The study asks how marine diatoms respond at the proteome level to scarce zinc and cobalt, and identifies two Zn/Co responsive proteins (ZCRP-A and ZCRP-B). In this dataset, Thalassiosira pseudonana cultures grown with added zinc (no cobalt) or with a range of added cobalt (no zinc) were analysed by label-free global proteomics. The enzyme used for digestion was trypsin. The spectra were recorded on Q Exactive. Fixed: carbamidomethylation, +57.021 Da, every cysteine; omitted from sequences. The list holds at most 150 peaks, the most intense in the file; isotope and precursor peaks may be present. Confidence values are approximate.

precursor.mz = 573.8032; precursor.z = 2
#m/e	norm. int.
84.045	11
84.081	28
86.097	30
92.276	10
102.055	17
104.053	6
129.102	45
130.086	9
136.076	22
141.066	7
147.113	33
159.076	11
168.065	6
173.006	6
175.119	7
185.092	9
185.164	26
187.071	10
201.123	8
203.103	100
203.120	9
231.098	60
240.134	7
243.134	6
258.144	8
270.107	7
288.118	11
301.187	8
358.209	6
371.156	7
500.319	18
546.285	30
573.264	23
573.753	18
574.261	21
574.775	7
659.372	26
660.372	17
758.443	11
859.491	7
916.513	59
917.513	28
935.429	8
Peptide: TEGTVISTGPGK (0.99)
PTMs: none; Calculated mass: 1145.5928 Da; Mass error: -0.8 ppm; Intensity explained: 75%; Backbone bonds with an ion: 8 of 11; Source protein: 20 kDa chaperonin, chloroplastic (THAPSDRAFT_24914, B8CCQ7)
Peak identities: a2 at 203.103 | b2 at 231.098 | y10 at 916.513 | y1-H2O at 129.102 | y1 at 147.113 | y6 at 546.285 | immonium L/I at 86.097 | immonium K-NH3 at 84.081 | y10 isotope at 917.513 | y7 at 659.372 | y7 isotope at 660.372 | immonium E at 102.055 | internal-GT at 159.076 | y8 at 758.443 | b3 at 288.118 | immonium E-H2O at 84.045 | internal-EG at 187.071 | y1-NH3 at 130.086 | internal-TV at 201.123 | internal-GTV at 258.144 | y3 at 301.187 | internal-GT-H2O at 141.066 | y9 at 859.491 | internal-GTV-H2O at 240.134 | b4-H2O at 371.156 | b3-H2O at 270.107 | y4 at 358.209